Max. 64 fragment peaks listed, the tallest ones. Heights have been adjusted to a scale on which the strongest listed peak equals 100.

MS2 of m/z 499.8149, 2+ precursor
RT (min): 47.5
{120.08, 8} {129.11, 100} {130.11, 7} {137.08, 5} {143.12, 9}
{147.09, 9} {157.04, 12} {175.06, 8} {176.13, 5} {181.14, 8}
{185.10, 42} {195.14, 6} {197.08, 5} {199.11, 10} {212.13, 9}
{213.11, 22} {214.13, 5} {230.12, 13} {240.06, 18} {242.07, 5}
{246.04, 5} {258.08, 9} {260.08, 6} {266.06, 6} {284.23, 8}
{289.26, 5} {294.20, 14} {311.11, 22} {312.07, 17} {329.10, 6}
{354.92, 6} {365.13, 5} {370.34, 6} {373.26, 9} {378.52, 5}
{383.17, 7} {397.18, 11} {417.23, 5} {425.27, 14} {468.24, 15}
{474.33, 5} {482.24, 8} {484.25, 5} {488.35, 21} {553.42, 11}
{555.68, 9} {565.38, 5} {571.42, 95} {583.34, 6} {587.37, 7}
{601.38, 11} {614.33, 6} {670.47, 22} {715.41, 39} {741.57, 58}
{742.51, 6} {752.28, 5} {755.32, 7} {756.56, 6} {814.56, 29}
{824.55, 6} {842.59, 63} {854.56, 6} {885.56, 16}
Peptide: [Carbamidomethyl]-VTAVPTLLK
Confidence in the match: strong, 85%
Competing matches: none
Theoretical neutral mass: 997.6172 Da
Mass error: -1.9 ppm
Organism: Homo sapiens
Precursor neutral mass: 997.615 Da
Ion assignments:
mz,ion
129.11,a1
571.42,y5
842.59,y8
741.57,y7
311.11,b3-H2O
670.47,y6
230.12,a2
157.04,b1
553.42,y5-H2O
373.26,y3
147.09,y1
258.08,b2
260.08,y2
329.10,b3
742.51,y7 M+1
474.33,y4

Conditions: The origin of the sample is Homo sapiens. The sample: strain: HEK293 Flp-In T-REx; material: whole cell lysate; medium: SILAC DMEM high glucose with 10% dialyzed FBS; time: 72 h after siRNA transfection; silac mix: TRABD siRNA versus non-targeting siRNA. Digestion: trypsin. Fragmentation was carried out by HCD, with Orbitrap Ascend as the instrument. Fragments were measured at unit resolution, so match them within 0.5 m/z.